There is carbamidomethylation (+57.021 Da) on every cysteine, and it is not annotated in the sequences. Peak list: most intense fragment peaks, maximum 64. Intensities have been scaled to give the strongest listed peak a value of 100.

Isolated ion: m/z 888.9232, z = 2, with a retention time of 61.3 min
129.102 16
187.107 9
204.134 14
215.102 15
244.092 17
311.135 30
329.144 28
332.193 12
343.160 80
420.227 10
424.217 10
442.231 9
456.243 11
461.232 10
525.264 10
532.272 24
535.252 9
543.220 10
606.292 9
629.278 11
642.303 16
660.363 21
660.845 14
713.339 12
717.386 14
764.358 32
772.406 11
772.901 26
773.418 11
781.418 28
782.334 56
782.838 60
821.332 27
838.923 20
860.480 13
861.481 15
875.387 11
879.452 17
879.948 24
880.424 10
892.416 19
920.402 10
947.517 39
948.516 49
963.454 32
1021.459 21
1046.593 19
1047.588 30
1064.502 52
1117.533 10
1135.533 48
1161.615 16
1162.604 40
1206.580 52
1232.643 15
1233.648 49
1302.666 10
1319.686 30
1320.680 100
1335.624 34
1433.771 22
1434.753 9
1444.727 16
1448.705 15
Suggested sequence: EAQLEAATAQGTADAAMK, 99%
Mods: none
Formula: C72H121N21O29S
Calculated mass: 1775.8360 Da
Precursor error: -2.3 ppm
Intensity explained: 30%
Bond coverage: 11 of 17
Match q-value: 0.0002
Protein: Lpp/OprI family alanine-zipper lipoprotein (JAZ07_04105, A0A9E4K9U5)
Assigned peaks:
| m/z | ion |
|---|---|
| 420.227 | y4 |
| 535.252 | y5 |
| 606.292 | y6 |
| 764.358 | y8 |
| 892.416 | y9 |
| 963.454 | y10 |
| 1064.502 | y11 |
| 1135.533 | y12 |
| 1206.580 | y13 |
| 1335.624 | y14 |
| 1448.705 | y15 |
| 329.144 | b3 |
| 442.231 | b4 |
| 642.303 | b6 |
| 713.339 | b7 |
| 129.102 | y1-18 |
| 875.387 | y9-17 |
| 1117.533 | y12-18 |
| 311.135 | b3-18 |
| 424.217 | b4-18 |

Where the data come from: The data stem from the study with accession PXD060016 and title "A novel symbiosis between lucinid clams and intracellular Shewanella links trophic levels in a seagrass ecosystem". The sample was digested using trypsin. Fragmentation: HCD; instrument: Q Exactive HF.